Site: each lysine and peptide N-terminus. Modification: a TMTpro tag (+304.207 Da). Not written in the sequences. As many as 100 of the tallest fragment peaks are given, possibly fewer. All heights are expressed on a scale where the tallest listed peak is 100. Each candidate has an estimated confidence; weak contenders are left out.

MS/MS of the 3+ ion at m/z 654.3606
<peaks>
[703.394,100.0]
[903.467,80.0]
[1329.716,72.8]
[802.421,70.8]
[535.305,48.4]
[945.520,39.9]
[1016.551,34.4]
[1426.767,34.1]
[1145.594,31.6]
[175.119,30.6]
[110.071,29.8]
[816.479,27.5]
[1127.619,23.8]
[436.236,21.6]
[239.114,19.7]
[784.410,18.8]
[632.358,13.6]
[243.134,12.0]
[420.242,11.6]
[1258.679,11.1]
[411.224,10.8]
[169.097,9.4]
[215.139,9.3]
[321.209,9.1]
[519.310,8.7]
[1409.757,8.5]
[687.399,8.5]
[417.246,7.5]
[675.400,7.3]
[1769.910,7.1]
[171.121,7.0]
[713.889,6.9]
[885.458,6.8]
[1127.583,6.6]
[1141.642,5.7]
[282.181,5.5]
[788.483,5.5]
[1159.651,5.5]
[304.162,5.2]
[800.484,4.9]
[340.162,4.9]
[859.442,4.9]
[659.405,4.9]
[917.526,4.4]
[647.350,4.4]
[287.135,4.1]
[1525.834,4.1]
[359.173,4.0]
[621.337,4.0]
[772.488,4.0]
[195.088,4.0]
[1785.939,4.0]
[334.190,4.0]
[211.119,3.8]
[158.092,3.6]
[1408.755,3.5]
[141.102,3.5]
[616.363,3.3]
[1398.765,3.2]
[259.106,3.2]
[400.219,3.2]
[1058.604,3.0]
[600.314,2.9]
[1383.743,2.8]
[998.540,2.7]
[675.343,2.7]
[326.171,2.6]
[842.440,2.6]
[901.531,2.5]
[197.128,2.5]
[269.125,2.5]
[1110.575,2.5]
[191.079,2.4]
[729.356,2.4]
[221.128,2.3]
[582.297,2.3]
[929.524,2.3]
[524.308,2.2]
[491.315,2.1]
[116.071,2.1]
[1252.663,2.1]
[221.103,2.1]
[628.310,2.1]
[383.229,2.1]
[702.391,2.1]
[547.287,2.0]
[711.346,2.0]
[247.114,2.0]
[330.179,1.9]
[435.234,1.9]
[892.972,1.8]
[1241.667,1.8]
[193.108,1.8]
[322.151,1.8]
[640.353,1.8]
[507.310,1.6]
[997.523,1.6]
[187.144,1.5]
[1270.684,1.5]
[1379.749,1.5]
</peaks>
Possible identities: not identified
Observed mass: 1960.060 Da

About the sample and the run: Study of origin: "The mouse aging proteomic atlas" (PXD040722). In terms of species, the sample is from Mus musculus. The enzyme used for digestion was trypsin. Source instrument: Orbitrap Fusion Lumos.